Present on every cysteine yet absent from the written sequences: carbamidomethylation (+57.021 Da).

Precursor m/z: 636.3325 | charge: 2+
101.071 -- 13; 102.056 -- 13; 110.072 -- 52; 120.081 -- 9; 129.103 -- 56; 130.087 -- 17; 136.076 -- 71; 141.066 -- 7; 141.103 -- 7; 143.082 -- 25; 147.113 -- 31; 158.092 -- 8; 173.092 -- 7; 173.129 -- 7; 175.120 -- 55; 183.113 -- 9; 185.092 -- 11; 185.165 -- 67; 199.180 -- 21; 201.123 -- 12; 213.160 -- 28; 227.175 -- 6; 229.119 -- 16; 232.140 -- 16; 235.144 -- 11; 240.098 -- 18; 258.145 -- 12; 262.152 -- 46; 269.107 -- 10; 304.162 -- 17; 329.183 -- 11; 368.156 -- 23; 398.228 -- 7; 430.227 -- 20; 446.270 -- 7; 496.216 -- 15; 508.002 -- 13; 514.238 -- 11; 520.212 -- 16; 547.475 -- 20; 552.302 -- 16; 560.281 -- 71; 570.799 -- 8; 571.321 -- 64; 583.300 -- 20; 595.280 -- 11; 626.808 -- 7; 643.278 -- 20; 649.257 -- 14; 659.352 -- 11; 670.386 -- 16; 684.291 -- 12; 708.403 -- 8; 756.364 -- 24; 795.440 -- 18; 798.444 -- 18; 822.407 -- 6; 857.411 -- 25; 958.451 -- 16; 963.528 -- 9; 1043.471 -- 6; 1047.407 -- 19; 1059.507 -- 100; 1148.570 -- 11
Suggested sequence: LVTTTLEHDSR (confident)
Mods: none; Calculated mass: 1270.6517 Da; Cleavages seen: 8 of 10; Organism: Trypanosoma brucei; Precursor neutral mass: 1270.650 Da; Order taken from the database: L1-V2, H8-D9
Fragment ions: imm. E = 102.056, imm. H = 110.072, y1-NH3 = 158.092, y1 = 175.120, a2 = 185.165, b2 = 213.160, y2 = 262.152, y4 = 514.238, y5 = 643.278, y6 = 756.364, y7 = 857.411, y8 = 958.451, y9 = 1059.507

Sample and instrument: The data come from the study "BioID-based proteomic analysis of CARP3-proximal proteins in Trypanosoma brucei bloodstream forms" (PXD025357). Species sampled: Trypanosoma brucei. The sample: material: cells; time: bloodstream form. The peptides come from proteins digested with trypsin. Measured on Q Exactive. The peak lists were processed by MaxQuant, which moves fragments of known charge to their 1+ m/z.